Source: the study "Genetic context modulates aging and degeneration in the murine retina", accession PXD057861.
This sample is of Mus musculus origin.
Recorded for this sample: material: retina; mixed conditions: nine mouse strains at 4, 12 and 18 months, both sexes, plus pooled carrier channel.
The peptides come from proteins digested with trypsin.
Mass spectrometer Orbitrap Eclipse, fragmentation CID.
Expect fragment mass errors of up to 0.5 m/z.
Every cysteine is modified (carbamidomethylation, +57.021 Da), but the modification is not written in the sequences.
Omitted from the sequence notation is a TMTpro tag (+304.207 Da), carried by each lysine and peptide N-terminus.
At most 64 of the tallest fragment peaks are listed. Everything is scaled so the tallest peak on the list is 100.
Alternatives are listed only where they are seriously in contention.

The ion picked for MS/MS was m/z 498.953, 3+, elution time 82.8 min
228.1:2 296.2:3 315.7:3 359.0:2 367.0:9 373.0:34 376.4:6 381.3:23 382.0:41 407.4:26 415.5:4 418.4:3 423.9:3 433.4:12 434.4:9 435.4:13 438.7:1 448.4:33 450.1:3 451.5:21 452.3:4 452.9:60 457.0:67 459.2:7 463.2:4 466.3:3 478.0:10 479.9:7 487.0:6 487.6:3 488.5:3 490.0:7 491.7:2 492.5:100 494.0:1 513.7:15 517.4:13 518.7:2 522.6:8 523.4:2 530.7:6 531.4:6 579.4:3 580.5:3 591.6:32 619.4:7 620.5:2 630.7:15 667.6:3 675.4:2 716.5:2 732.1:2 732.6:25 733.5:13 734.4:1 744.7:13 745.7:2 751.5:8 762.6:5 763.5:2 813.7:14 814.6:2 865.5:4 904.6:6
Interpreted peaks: 435.4 (y3 +PYR) | 492.5 (y4 +G) | 591.6 (y5 +V) | 751.5 (y6 +C) | 376.4 (y6++) | 865.5 (y7 +N) | 433.4 (y7++) | 490.0 (y8++ +L) | 418.4 (b1 +L) | 517.4 (b2 +V) | 630.7 (b3 +L) | 744.7 (b4 +N) | 373.0 (b4++) | 904.6 (b5 +C) | 452.9 (b5++) | 745.7 (b4 M+1)
Best candidate: LVLNCVGPYR
Probability correct: 0.99
Chemical formula: C61[13C]7H112N16[15N]2O17S
Matched intensity: 43%
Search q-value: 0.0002
Precursor neutral mass: 1493.837 Da
Order taken from the database: P8-R10